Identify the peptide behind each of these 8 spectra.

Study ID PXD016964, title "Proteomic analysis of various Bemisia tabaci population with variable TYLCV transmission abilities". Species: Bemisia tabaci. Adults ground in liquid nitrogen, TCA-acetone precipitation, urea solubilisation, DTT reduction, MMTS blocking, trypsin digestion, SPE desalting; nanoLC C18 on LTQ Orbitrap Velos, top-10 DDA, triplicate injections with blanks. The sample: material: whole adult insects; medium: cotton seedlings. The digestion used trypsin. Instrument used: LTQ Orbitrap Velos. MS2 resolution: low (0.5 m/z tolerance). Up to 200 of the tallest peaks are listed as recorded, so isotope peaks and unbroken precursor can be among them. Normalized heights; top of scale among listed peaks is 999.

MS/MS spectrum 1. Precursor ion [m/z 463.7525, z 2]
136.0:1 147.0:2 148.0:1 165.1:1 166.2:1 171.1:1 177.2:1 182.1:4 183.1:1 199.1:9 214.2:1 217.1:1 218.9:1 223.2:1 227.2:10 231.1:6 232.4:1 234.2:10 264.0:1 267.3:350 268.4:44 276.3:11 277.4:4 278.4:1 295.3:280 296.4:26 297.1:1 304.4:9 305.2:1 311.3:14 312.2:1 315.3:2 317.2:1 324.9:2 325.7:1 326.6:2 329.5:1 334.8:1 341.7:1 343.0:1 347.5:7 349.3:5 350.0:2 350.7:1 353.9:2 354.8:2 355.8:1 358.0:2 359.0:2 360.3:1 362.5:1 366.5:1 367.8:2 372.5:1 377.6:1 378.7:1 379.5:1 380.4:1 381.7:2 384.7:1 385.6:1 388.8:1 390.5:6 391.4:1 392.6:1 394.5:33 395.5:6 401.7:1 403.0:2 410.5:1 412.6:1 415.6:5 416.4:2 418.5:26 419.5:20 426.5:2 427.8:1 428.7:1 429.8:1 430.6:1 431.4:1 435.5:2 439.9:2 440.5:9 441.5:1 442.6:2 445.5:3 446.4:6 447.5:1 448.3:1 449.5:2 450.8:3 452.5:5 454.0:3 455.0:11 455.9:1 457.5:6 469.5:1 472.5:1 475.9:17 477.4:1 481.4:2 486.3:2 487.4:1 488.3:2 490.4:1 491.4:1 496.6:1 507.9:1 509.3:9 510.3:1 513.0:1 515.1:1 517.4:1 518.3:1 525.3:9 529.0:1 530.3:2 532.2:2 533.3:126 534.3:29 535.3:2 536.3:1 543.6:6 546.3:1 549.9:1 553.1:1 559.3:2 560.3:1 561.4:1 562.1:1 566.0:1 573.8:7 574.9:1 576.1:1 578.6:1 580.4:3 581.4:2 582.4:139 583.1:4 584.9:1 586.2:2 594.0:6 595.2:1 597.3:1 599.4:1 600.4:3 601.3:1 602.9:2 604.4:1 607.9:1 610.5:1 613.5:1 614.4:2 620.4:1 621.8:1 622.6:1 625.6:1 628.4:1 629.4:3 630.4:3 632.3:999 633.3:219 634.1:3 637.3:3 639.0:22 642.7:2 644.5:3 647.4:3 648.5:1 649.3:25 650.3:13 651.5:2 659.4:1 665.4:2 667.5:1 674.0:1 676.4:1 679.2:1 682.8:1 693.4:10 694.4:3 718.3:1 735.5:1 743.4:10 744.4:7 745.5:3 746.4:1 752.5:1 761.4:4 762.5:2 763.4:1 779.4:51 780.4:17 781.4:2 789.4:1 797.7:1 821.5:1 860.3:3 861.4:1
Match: FFVDALSK
Est. probability: 99%
Alternative assignments: nothing close
Precursor mass error: -0.5 ppm
Peak labels: 418.5 = y4 | 533.3 = y5 | 632.3 = y6 | 779.4 = y7 | 295.3 = b2 | 394.5 = b3 | 267.3 = a2 or y5^2 | 395.5 = b3 isotope | 534.3 = y5 isotope | 633.3 = y6 isotope | 780.4 = y7 isotope

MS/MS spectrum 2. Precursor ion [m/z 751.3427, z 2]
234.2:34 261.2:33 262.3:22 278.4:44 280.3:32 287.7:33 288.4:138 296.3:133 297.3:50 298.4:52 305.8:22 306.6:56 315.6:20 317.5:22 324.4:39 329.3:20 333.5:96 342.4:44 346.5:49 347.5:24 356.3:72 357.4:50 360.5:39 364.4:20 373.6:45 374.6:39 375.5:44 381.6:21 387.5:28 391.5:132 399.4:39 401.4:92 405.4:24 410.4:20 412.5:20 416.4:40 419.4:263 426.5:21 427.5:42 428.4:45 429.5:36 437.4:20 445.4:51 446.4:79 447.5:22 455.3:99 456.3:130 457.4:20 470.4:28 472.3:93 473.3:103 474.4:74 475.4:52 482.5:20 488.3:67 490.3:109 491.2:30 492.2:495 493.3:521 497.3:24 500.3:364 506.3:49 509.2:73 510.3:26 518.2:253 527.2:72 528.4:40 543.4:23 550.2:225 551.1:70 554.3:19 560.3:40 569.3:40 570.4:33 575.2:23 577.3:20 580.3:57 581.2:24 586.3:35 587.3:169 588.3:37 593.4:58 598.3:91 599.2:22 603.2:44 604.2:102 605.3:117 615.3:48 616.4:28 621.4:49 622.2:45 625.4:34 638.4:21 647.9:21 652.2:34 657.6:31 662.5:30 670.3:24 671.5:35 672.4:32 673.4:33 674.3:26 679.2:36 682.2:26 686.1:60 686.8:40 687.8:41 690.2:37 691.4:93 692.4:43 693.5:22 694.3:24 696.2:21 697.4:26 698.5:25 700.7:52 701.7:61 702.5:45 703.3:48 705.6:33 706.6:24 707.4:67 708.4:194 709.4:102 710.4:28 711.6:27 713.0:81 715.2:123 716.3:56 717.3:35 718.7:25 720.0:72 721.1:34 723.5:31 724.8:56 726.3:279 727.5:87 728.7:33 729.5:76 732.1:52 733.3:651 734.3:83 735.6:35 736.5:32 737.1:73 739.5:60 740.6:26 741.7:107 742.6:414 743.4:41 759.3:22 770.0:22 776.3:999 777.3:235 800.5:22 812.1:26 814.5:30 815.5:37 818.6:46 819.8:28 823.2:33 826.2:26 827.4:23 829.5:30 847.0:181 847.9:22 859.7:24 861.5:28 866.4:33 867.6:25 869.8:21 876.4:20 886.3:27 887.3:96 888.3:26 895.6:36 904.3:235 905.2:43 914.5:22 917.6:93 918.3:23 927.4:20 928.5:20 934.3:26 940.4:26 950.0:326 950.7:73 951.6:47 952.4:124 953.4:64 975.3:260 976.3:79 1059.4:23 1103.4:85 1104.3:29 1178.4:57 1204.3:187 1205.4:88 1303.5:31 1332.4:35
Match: TPVTQAQPEPEC[Methylthio]R
Est. probability: 99%
Alternative assignments: nothing close
Precursor mass error: +0.5 ppm
Peak labels: 550.2 = y4 | 679.2 = y5 | 776.3 = y6 | 904.3 = y7 | 975.3 = y8 | 1103.4 = y9 | 527.2 = b5 | 598.3 = b6 | 726.3 = b7 | 952.4 = b9 | 886.3 = y7-H2O | 887.3 = y7-NH3 | 509.2 = b5-H2O | 580.3 = b6-H2O | 708.4 = b7-H2O | 742.6 = parent-H2O^2 | 551.1 = y4 isotope | 599.2 = b6 isotope | 709.4 = b7-H2O isotope | 727.5 = b7 isotope | 777.3 = y6 isotope | 888.3 = y7-NH3 isotope | 905.2 = y7 isotope | 953.4 = b9 isotope | 976.3 = y8 isotope | 1104.3 = y9 isotope

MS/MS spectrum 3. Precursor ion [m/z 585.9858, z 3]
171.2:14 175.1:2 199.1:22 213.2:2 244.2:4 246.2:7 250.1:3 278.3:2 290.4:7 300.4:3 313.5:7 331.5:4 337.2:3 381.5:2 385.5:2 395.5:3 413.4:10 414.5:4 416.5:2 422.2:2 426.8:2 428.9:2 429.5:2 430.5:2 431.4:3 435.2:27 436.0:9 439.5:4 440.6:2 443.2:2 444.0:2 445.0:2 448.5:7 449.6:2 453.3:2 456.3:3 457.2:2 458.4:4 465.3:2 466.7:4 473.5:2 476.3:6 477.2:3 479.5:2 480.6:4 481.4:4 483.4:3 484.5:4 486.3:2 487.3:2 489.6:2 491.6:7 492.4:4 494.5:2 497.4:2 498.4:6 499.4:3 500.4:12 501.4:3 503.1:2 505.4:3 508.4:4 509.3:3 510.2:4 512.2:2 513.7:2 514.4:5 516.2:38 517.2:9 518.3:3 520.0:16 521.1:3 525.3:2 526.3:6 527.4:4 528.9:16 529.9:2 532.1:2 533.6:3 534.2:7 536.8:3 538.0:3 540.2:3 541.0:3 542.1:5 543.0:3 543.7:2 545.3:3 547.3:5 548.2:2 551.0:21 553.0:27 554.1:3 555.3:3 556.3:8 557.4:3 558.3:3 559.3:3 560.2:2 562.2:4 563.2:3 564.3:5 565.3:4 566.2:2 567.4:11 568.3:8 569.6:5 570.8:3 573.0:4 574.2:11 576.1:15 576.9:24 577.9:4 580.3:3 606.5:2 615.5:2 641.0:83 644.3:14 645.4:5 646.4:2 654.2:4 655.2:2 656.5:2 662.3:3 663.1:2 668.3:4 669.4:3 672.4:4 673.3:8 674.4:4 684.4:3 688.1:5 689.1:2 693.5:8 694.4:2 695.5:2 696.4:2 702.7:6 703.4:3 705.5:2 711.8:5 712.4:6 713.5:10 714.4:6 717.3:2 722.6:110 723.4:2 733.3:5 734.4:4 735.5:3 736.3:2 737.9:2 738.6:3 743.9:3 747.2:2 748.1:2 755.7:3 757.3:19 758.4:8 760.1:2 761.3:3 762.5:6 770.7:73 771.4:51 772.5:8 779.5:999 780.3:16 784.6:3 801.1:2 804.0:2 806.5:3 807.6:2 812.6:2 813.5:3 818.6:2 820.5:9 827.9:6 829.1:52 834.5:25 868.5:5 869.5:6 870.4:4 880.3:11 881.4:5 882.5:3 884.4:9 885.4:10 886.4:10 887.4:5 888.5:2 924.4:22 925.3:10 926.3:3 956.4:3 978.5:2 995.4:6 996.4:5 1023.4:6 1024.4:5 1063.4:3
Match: VVNYTNSTAIIAQHPK
Est. probability: 90%
Alternative assignments: nothing close
Precursor mass error: +2.3 ppm
Peak labels: 641.0 = y12^2 | 722.6 = y13^2 | 779.5 = y14^2 | 829.1 = y15^2 | 553.0 = y15^3 | 199.1 = b2

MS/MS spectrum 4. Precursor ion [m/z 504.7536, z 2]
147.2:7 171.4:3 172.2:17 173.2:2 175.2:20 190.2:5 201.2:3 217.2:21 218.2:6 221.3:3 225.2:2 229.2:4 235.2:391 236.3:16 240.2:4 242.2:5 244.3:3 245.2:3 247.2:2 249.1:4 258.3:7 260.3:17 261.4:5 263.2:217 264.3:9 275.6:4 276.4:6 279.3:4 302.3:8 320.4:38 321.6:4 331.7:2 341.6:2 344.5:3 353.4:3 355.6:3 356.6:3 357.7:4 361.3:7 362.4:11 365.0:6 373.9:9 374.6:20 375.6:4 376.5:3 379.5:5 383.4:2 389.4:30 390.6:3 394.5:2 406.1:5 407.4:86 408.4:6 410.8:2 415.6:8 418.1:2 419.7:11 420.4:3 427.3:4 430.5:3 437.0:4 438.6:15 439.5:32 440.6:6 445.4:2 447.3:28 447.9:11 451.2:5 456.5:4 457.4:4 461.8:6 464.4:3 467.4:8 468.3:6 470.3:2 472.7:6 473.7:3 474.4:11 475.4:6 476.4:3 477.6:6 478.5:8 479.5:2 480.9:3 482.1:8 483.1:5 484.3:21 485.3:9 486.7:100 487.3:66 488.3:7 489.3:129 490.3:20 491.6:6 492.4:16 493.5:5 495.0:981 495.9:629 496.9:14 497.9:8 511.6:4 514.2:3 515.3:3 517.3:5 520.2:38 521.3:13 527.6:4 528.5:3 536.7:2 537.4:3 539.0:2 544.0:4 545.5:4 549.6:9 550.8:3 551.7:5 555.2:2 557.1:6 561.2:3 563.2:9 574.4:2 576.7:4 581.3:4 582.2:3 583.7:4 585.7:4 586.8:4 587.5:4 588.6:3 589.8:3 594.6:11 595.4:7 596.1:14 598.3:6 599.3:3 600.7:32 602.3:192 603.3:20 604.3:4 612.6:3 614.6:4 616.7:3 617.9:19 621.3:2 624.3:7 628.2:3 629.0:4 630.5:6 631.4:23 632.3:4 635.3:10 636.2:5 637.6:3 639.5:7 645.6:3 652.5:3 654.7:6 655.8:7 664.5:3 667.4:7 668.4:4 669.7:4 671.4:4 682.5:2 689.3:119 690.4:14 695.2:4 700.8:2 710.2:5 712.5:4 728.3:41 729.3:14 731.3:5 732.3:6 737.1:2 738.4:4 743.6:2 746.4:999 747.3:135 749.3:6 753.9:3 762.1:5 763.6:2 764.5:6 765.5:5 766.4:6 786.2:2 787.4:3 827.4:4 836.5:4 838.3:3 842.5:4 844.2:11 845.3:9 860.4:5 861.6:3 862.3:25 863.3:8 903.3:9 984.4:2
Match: DFGSLDNLK
Est. probability: 99%
Alternative assignments: nothing close
Precursor mass error: +0.3 ppm
Peak labels: 489.3 = y4 | 602.3 = y5 | 689.3 = y6 | 746.4 = y7 | 447.3 = y8^2 | 263.2 = b2 | 407.4 = b4 | 520.2 = b5 | 862.3 = b8 | 728.3 = y7-H2O | 389.4 = b4-H2O | 235.2 = a2 | 408.4 = b4 isotope | 490.3 = y4 isotope | 521.3 = b5 isotope | 603.3 = y5 isotope | 690.4 = y6 isotope | 729.3 = y7-H2O isotope | 747.3 = y7 isotope | 863.3 = b8 isotope

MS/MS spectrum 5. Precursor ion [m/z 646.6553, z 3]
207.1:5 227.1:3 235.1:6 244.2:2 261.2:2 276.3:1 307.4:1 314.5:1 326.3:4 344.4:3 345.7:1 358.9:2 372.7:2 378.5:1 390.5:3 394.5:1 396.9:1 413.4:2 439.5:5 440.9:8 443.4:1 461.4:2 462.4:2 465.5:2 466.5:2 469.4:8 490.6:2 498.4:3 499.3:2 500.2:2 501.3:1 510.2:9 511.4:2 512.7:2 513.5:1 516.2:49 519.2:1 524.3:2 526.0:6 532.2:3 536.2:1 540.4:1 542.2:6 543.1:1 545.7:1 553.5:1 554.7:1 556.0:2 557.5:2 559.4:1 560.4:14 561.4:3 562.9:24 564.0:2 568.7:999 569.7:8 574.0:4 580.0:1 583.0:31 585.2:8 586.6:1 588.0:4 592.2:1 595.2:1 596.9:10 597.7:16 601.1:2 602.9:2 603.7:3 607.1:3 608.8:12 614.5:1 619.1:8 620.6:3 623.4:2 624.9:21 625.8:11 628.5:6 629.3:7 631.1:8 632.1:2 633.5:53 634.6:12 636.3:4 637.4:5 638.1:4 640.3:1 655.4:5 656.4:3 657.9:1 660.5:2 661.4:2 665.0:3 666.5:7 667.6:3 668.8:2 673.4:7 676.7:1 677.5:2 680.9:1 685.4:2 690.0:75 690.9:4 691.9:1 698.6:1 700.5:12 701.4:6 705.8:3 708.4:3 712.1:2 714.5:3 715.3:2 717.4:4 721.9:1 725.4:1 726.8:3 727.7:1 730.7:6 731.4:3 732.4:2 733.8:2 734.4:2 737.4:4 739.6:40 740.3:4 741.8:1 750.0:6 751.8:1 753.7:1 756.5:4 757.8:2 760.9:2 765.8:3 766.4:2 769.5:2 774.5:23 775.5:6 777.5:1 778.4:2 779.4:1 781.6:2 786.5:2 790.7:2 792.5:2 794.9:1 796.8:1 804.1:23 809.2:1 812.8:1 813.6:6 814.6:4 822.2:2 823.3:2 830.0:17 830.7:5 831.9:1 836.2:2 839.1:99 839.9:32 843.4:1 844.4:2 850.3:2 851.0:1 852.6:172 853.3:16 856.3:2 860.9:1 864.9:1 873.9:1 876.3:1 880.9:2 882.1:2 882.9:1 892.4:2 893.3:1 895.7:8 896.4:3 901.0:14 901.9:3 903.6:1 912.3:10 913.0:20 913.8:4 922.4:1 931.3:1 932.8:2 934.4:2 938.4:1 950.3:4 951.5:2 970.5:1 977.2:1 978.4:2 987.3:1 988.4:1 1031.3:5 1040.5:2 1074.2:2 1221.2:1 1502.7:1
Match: FSPEVLTNLGYGGHGSFR
Est. probability: 90%
Alternative assignments: nothing close
Precursor mass error: +0.5 ppm
Peak labels: 583.0 = y11^2 | 633.5 = y12^2 | 690.0 = y13^2 | 739.6 = y14^2 | 804.1 = y15^2 | 852.6 = y16^2 | 568.7 = y16^3 | 774.5 = b7 | 775.5 = b7 isotope

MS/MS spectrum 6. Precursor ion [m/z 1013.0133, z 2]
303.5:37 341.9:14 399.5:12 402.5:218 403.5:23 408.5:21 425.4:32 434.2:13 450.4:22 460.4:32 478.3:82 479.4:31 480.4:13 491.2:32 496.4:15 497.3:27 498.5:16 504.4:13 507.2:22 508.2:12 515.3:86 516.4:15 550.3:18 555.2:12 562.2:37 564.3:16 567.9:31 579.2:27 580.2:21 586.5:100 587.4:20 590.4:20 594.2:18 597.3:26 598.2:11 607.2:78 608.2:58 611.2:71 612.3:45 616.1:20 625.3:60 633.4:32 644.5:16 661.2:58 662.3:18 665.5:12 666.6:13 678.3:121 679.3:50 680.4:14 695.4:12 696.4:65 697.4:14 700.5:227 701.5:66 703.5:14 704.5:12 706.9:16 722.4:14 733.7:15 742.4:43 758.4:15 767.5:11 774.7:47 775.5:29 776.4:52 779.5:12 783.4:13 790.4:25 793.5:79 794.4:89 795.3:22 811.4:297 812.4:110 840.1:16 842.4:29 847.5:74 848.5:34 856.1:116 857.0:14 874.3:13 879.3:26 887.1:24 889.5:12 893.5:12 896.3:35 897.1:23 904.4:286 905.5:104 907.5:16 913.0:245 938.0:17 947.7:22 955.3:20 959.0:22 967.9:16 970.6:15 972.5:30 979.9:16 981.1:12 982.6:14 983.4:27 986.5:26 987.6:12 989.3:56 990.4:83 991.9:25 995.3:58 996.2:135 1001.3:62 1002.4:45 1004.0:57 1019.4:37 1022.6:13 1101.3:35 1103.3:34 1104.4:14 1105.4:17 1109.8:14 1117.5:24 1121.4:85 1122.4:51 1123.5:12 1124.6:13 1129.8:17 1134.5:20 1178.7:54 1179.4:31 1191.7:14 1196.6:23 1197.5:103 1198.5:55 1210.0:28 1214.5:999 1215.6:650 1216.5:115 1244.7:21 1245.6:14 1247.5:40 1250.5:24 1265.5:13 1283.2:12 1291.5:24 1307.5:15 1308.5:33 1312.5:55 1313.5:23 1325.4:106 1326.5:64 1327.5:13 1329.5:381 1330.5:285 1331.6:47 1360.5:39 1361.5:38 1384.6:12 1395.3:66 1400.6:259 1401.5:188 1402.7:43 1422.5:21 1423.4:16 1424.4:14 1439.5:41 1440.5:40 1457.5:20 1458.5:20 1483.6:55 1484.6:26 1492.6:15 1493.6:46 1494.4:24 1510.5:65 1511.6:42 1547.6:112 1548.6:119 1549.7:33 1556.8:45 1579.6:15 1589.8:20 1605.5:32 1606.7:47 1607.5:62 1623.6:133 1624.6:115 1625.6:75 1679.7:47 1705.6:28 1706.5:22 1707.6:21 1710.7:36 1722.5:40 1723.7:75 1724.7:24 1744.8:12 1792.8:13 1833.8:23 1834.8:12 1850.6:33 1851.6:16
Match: TVNYFADPVNGFNAIVQR
Est. probability: 99%
Alternative assignments: nothing close
Precursor mass error: +0.2 ppm
Peak labels: 515.3 = y4 | 586.5 = y5 | 700.5 = y6 | 847.5 = y7 | 904.4 = y8 | 1117.5 = y10 | 1214.5 = y11 | 1329.5 = y12 | 1400.6 = y13 | 1547.6 = y14 | 1710.7 = y15 | 856.1 = y15^2 | 913.0 = y16^2 | 478.3 = b4 | 625.3 = b5 | 811.4 = b7 | 1121.4 = b10 | 1325.4 = b12 | 1439.5 = b13 | 1510.5 = b14 | 1623.6 = b15 | 1850.6 = b17 | 1197.5 = y11-NH3 | 607.2 = b5-H2O | 678.3 = b6-H2O | 794.4 = b7-NH3 | 989.3 = b9-H2O | 990.4 = b9-NH3 | 1103.3 = b10-H2O | 1308.5 = b12-NH3 | 1422.5 = b13-NH3 | 1493.6 = b14-NH3 | 1606.7 = b15-NH3 | 1705.6 = b16-NH3 | 1833.8 = b17-NH3 | 479.4 = b4 isotope | 516.4 = y4 isotope | 587.4 = y5 isotope | 701.5 = y6 isotope | 795.3 = b7-NH3 isotope | 812.4 = b7 isotope | 848.5 = y7 isotope | 905.5 = y8 isotope | 1122.4 = b10 isotope | 1198.5 = y11-NH3 isotope | 1215.6 = y11 isotope | 1326.5 = b12 isotope | 1330.5 = y12 isotope | 1401.5 = y13 isotope | 1423.4 = b13-NH3 isotope | 1440.5 = b13 isotope | 1494.4 = b14-NH3 isotope | 1511.6 = b14 isotope | 1548.6 = y14 isotope | 1624.6 = b15 isotope | 1706.5 = b16-NH3 isotope | 1834.8 = b17-NH3 isotope | 1851.6 = b17 isotope

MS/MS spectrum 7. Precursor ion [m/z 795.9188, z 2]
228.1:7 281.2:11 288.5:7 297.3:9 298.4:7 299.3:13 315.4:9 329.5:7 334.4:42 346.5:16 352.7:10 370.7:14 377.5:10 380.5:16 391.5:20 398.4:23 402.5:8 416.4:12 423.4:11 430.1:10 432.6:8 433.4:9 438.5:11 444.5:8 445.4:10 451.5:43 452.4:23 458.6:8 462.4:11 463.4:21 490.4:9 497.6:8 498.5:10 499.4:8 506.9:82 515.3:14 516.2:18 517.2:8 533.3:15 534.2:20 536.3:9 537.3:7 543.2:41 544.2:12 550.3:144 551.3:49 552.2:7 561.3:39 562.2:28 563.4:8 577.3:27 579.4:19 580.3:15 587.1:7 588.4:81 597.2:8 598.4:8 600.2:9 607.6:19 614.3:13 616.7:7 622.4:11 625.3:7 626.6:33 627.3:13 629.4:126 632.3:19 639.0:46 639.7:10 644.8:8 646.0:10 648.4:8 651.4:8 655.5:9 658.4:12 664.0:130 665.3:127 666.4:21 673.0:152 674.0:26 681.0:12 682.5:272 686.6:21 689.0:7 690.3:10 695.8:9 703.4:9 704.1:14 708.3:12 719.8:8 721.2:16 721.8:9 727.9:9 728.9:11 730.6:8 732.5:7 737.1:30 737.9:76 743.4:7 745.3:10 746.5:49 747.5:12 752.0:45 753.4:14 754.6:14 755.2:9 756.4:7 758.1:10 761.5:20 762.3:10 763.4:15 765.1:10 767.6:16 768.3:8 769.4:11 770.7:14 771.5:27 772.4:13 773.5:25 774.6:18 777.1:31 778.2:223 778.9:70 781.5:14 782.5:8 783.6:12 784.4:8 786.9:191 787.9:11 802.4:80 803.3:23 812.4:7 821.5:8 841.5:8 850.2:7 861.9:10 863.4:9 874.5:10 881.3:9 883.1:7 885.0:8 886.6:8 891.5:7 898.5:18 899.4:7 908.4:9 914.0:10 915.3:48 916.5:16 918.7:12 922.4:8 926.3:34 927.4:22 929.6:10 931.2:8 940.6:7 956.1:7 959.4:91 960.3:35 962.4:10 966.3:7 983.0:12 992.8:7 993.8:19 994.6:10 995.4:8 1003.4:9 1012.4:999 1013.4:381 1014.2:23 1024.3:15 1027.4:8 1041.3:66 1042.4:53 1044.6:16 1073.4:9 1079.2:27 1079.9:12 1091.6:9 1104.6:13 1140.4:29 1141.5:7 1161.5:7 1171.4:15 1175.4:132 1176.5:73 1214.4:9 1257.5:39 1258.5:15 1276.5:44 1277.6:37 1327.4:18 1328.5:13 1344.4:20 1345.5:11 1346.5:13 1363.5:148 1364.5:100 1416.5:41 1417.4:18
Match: VQSTYPLHDVYIR
Est. probability: 99%
Alternative assignments: nothing close
Precursor mass error: +1.8 ppm
Peak labels: 550.3 = y4 | 802.4 = y6 | 915.3 = y7 | 1012.4 = y8 | 506.9 = y8^2 | 1175.4 = y9 | 588.4 = y9^2 | 1276.5 = y10 | 1363.5 = y11 | 682.5 = y11^2 | 926.3 = b8 | 1041.3 = b9 | 1140.4 = b10 | 1416.5 = b12 | 561.3 = b5-H2O | 786.9 = parent-H2O^2 | 551.3 = y4 isotope | 803.3 = y6 isotope | 916.5 = y7 isotope | 927.4 = b8 isotope | 1013.4 = y8 isotope | 1042.4 = b9 isotope | 1141.5 = b10 isotope | 1176.5 = y9 isotope | 1277.6 = y10 isotope | 1364.5 = y11 isotope | 1417.4 = b12 isotope

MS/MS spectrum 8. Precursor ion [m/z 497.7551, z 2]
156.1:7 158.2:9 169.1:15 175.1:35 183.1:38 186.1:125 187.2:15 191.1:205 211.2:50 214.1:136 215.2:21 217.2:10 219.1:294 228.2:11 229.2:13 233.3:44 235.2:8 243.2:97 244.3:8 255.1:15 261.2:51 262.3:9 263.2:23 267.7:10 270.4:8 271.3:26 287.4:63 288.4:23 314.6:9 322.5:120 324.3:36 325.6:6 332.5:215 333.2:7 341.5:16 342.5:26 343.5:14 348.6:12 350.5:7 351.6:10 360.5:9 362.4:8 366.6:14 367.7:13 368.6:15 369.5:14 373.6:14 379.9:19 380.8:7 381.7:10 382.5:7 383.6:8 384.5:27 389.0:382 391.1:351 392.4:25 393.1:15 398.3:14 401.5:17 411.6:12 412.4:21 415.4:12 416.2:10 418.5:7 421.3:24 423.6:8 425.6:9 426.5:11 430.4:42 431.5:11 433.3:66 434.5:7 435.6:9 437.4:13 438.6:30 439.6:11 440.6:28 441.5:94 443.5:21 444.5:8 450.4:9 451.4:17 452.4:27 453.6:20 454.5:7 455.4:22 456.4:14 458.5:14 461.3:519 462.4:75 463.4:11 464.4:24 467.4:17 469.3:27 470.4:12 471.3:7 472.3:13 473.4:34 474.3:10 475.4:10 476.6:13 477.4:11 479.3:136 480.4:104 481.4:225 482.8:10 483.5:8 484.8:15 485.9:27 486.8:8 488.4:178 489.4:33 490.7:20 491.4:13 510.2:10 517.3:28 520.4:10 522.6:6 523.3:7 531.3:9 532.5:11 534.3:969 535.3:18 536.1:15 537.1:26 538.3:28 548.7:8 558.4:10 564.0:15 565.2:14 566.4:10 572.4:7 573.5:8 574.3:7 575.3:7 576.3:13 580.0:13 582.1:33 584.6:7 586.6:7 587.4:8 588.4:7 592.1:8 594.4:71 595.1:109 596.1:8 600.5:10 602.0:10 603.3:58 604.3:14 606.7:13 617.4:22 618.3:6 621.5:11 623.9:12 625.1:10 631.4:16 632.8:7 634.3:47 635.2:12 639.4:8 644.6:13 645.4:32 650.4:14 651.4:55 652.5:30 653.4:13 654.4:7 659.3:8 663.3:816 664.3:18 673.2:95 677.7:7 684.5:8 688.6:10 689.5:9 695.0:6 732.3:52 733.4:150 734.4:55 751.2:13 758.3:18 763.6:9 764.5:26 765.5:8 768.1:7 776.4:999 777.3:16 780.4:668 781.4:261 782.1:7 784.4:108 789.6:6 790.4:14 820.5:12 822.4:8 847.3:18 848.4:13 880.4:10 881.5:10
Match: AFIEPDFR
Est. probability: 99%
Alternative assignments: nothing close
Precursor mass error: +3.7 ppm
Peak labels: 175.1 = y1 | 534.3 = y4 | 663.3 = y5 | 776.4 = y6 | 389.0 = y6^2 | 219.1 = b2 | 461.3 = b4 | 673.2 = b6 | 517.3 = y4-NH3 | 191.1 = a2 | 332.5 = y5^2 or b3 | 535.3 = y4 isotope | 664.3 = y5 isotope | 777.3 = y6 isotope